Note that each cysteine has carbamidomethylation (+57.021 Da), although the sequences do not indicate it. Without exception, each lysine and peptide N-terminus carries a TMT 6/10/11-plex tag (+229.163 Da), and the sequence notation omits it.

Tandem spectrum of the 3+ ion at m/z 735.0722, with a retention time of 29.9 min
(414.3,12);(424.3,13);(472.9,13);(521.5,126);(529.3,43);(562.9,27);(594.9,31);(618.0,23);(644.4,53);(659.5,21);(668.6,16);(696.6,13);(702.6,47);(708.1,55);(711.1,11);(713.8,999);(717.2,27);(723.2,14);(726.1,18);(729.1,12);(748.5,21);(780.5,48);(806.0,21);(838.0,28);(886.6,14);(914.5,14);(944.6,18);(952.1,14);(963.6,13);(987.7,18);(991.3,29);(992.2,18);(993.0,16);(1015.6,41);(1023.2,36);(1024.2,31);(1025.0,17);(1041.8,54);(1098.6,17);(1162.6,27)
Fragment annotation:
| m/z | ion |
|---|---|
| 1041.8 | y5 |
| 521.5 | y5^2 |
| 594.9 | y6^2 |
| 659.5 | y7^2 |
| 780.5 | y9^2 |
| 838.0 | y10^2 |
| 529.3 | b3 |
| 644.4 | b4 |
| 886.6 | b6 |
| 1015.6 | b7 |
| 1162.6 | b8 |
Top hit: AIDDNQEM[+15.9949]PPNKK, probability 0.99
Elemental formula: C86[13C]12H162N21[15N]3O30S
Calculated mass: 2202.1923 Da
Intensity explained: 24%
Bonds covered: 5 of 12
Protein match: THO complex subunit 2 (THOC2, Q8NI27)
Species: Homo sapiens
Observed mass: 2202.195 Da
Residues whose order the peaks leave open: A1-D3, N5-Q6, P9-K13

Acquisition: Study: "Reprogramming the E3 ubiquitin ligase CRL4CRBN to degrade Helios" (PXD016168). The sample originates from Homo sapiens. The protease here was trypsin. The spectra come from Orbitrap Fusion Lumos, and fragmentation was by CID. The fragment scans are low resolution (about ±0.5 m/z).